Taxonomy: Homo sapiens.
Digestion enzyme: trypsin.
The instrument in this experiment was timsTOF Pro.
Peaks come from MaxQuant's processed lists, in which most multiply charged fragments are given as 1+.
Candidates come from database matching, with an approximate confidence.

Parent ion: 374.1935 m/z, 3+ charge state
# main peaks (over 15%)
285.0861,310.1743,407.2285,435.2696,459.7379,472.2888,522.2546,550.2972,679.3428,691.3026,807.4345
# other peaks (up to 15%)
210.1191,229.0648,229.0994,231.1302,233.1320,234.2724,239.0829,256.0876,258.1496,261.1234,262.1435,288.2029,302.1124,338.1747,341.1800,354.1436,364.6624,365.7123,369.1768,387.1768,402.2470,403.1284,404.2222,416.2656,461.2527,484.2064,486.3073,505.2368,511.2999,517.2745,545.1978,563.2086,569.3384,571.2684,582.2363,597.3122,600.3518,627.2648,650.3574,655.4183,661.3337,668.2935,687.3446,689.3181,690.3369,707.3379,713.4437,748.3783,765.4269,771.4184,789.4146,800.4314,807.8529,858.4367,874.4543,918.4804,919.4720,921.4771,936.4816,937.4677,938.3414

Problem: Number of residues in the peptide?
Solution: Residues: 9.

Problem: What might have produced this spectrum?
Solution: SPEKEDFLR
Assignment confidence: high, 99%
Lower-ranked matches: none in contention

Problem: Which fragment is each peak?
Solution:
288.20,y2
404.22,y6++
435.27,y3
459.74,y7-H2O++
517.27,y8++
550.30,y4
571.27,b5
661.33,y5-H2O
668.29,b6-H2O
679.34,y5
789.41,y6-H2O
807.43,y6
918.48,y7-H2O
936.48,y7

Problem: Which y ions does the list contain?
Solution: y2, y3, y4, y5, y6, y7 and y8.